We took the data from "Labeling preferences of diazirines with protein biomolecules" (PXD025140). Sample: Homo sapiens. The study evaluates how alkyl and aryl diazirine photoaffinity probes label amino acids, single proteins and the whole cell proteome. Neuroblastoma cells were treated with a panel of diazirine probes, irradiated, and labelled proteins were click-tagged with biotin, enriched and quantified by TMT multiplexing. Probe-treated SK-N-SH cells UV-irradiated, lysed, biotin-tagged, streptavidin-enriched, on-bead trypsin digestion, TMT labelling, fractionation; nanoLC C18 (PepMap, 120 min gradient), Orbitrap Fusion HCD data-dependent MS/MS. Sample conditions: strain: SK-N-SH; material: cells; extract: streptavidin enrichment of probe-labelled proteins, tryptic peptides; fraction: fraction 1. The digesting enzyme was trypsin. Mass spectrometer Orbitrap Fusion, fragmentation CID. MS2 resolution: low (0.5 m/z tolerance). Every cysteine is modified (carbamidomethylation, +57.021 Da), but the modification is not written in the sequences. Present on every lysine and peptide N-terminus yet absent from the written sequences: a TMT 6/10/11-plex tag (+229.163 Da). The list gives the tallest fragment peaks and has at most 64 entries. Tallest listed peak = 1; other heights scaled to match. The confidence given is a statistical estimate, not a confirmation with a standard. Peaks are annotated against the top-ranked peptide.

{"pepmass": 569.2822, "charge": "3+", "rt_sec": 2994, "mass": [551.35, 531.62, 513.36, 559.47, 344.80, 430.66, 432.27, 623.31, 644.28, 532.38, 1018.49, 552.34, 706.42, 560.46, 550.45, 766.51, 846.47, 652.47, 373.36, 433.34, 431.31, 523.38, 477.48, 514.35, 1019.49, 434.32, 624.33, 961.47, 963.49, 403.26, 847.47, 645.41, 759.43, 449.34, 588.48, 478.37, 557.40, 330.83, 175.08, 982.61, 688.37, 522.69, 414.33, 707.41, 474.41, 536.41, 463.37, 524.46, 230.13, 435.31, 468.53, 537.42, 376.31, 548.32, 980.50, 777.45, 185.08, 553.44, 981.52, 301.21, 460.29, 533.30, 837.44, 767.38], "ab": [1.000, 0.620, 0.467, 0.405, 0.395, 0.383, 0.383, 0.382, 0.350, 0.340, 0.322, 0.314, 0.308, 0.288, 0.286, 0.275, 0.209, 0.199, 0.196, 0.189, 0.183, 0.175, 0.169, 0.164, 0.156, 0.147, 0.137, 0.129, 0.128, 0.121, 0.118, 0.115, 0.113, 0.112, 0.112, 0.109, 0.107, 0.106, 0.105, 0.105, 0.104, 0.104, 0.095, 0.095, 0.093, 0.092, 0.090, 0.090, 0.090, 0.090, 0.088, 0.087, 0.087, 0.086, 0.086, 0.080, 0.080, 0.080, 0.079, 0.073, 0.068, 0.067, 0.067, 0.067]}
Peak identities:
y1+: 175.08
y3+: 403.26
y5+: 644.28
y6+: 759.43
y7+: 846.47
y8+: 961.47
y9+: 1018.49
b3+: 551.35
b4+: 688.37
b4++: 344.80
b5++: 373.36
b6++: 430.66
b7++: 474.41
b8++: 531.62
b9++: 588.48
b10++: 652.47
b12++: 766.51
a3+: 523.38
b3+ isotope: 552.34
y5+ isotope: 645.41
y7+ isotope: 847.47
y9+ isotope: 1019.49
Rank 1: GTYHGDSDLQLDR
How sure: very strong
Modifications: only the fixed ones
Elemental formula: C69[13C]4H113N20[15N]O26
Calculated mass: 1704.8270 Da
Explained intensity: 47%
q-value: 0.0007
From protein: Tubulin beta chain (TUBB, P07437)
Position in protein: 34-46
Protein's organism: Homo sapiens
Measured neutral mass: 1704.825 Da
Residues whose order the peaks leave open: G1-Y3, L11-D12